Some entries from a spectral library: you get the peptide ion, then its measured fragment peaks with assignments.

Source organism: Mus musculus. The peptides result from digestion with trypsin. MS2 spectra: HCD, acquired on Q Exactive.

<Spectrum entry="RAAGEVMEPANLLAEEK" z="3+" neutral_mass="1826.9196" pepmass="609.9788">
<mzs>129.102 130.086 136.076 141.102 143.118 147.112 159.091 169.097 171.076 171.113 173.128 175.119 197.128 200.139 201.124 217.081 228.134 235.144 239.095 242.149 258.143 261.089 263.139 276.154 278.114 283.140 299.060 341.218 355.070 377.182 387.191 396.588 408.224 451.471 457.253 476.233 485.244 492.773 495.621 507.258 556.320 584.313 589.326 602.327 671.349 687.358 702.410 715.354 731.372 742.924 743.423 782.401 799.453 816.420 844.395 887.479 890.451 912.524 958.493 976.511 977.515 984.536 1003.525 1315.448</mzs>
<intensities>299 98 532 112 108 370 132 103 92 93 120 135 101 399 109 184 381 470 88 323 102 140 248 94 132 151 151 573 564 191 92 88 98 104 117 183 640 563 121 138 192 999 233 187 104 259 136 756 303 799 873 155 270 389 587 155 272 146 491 144 173 638 200 138</intensities>
<assignment>"y1-H2O" "y1-NH3" "" "" "" "y1" "" "" "" "" "" "" "" "" "" "" "" "" "" "" "y2-H2O" "" "" "y2" "" "internal PAN" "" "" "" "" "y3-H2O" "" "" "" "a5" "y4" "b5" "y9²⁺" "" "" "a6" "b6" "y5" "" "" "a7" "y6" "b7" "" "" "" "" "" "" "b8" "y8" "" "" "" "" "" "y9" "" ""</assignment>
</Spectrum>
Probability correct: 99%

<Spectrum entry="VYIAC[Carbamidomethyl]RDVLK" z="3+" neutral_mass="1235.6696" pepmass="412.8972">
<mzs>86.097 89.071 91.054 100.112 101.071 104.107 110.072 112.087 120.081 129.102 130.086 133.043 136.076 143.118 147.113 157.133 159.091 165.102 171.113 175.119 184.073 214.119 221.128 229.118 232.075 235.144 246.127 249.159 260.196 263.139 271.663 294.166 322.186 331.142 333.192 343.208 394.197 397.706 401.288 402.246 421.254 429.234 431.233 454.247 457.231 480.265 487.776 500.288 517.273 550.297 569.307 577.257 616.285 661.328 664.339 666.344 678.351 687.360 715.349 724.328 794.405 828.436 861.457 878.413</mzs>
<intensities>914 73 73 72 74 247 128 57 801 250 224 178 999 291 356 62 180 117 98 218 252 83 243 90 89 343 297 187 102 79 77 108 52 62 51 266 74 127 52 120 55 59 150 80 165 104 327 118 105 231 195 112 63 74 135 89 52 50 123 52 258 65 127 52</intensities>
<assignment>"imm L/I" "" "" "" "" "" "" "imm R-NH3" "" "y1-H2O" "y1-NH3" "imm C(cam)" "imm Y" "" "y1" "" "" "" "" "" "" "" "" "" "" "a2" "" "" "y2" "b2" "" "" "" "" "" "" "" "" "" "" "" "" "y7²⁺" "" "" "" "y8²⁺" "" "" "" "y9²⁺" "" "" "" "" "" "" "" "" "" "" "" "y7" "b7"</assignment>
</Spectrum>
Probability correct: 99%

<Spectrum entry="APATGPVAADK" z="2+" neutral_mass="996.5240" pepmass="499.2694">
<mzs>70.066 72.081 84.045 84.081 86.097 91.783 101.071 102.055 110.071 112.051 120.081 127.086 129.102 130.086 131.118 136.062 136.076 141.102 147.112 152.056 155.082 169.097 175.119 185.092 185.164 186.090 197.129 199.180 204.135 240.133 242.149 249.123 252.135 258.145 262.140 267.108 270.145 276.156 277.118 327.164 330.063 333.176 346.152 386.013 404.213 412.188 434.221 454.745 463.749 477.248 541.292 546.296 600.333 634.306 656.465 657.358 660.359 702.933 721.336 757.376 758.404 829.444 832.378 844.434</mzs>
<intensities>820 184 215 248 492 87 159 154 151 541 999 199 396 178 70 326 137 656 312 689 82 805 122 67 62 65 62 59 67 179 88 467 56 74 69 130 77 82 176 60 71 79 72 62 127 59 108 168 498 75 65 55 156 61 56 173 58 61 270 138 344 239 67 75</intensities>
<assignment>"imm P" "imm V" "" "imm K-NH3" "" "" "" "" "" "" "" "" "y1-H2O" "y1-NH3" "" "" "" "a2" "y1" "" "" "b2" "" "" "" "" "" "" "" "b3" "internal VAA" "" "internal PAT-H2O" "" "y2" "" "internal PAT" "" "" "internal PATG" "" "y3" "" "" "y4" "" "" "y10-H2O²⁺" "y10²⁺" "b6-H2O" "" "" "y6" "" "" "y7" "" "" "" "" "y8" "y9" "" ""</assignment>
</Spectrum>
Probability correct: 99%

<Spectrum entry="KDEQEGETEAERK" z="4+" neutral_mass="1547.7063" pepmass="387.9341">
<mzs>110.072 129.102 130.050 130.087 141.066 147.113 152.057 157.097 157.134 159.077 175.119 185.093 185.128 187.071 195.114 203.103 213.088 217.134 222.657 226.119 231.098 240.098 244.129 252.151 274.651 294.662 303.215 307.667 323.520 343.660 350.205 352.115 355.070 355.162 357.185 359.203 367.197 370.175 373.172 373.210 375.196 380.899 390.199 419.209 422.711 432.259 458.223 460.228 466.194 484.208 486.236 490.258 503.293 515.745 516.350 531.748 533.259 541.301 561.296 562.251 589.248 590.260 632.337 733.380</mzs>
<intensities>158 921 200 239 211 332 172 234 195 295 543 281 151 209 141 279 219 216 172 283 234 136 564 156 210 155 224 257 255 460 699 170 609 302 317 439 622 133 158 269 147 327 386 151 517 183 155 669 284 139 189 160 999 325 241 195 182 147 151 156 148 154 462 377</intensities>
<assignment>"" "y1-H2O" "" "y1-NH3" "" "y1" "" "" "" "" "" "" "" "" "" "" "" "" "" "b2-H2O" "" "" "b2" "y4²⁺" "" "" "y2" "y5-H2O²⁺" "" "" "" "" "" "b3-H2O" "" "" "y6²⁺" "" "b3" "" "" "" "" "" "y7-H2O²⁺" "y3" "" "y8²⁺" "" "b4-NH3" "" "" "y4" "y9-H2O²⁺" "" "" "" "" "" "" "" "" "y5" "y6"</assignment>
</Spectrum>
Probability correct: 99%

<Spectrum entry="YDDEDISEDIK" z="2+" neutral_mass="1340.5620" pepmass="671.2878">
<mzs>101.072 102.055 110.071 112.087 119.049 120.081 129.102 130.087 136.076 136.087 147.113 157.109 158.091 173.129 175.119 183.150 199.072 199.180 201.123 207.114 225.172 233.091 242.186 245.076 251.102 259.141 260.196 276.167 279.097 332.110 360.103 375.223 394.124 407.209 427.169 445.190 475.129 523.170 560.223 566.220 588.230 591.300 641.416 648.359 656.358 661.354 661.854 704.384 705.379 819.412 930.448 933.519 934.526 948.452 1035.578 1062.583 1063.480 1064.525 1069.548 1070.540 1115.438 1178.503 1182.642 1183.610</mzs>
<intensities>40 46 40 54 46 36 129 49 999 30 139 42 40 46 158 29 32 44 85 30 47 152 42 61 176 34 139 291 190 63 77 52 98 29 29 33 45 32 36 33 28 195 32 35 45 159 231 76 39 109 31 35 44 65 43 34 146 90 44 52 29 127 50 36</intensities>
<assignment>"" "imm E" "" "" "" "" "y1-H2O" "y1-NH3" "imm Y" "" "y1" "" "" "internal IS-CO" "" "" "" "" "internal IS" "" "" "" "y2-H2O" "internal DE" "a2" "" "y2" "" "b2" "internal SED" "internal DDE" "y3" "b3" "" "" "internal EDIS" "internal DDED" "b4" "" "" "" "y5" "" "" "" "" "" "y6" "" "y7" "y8-H2O" "" "" "y8" "" "" "y9" "" "" "" "" "y10" "" ""</assignment>
</Spectrum>
Probability correct: 99%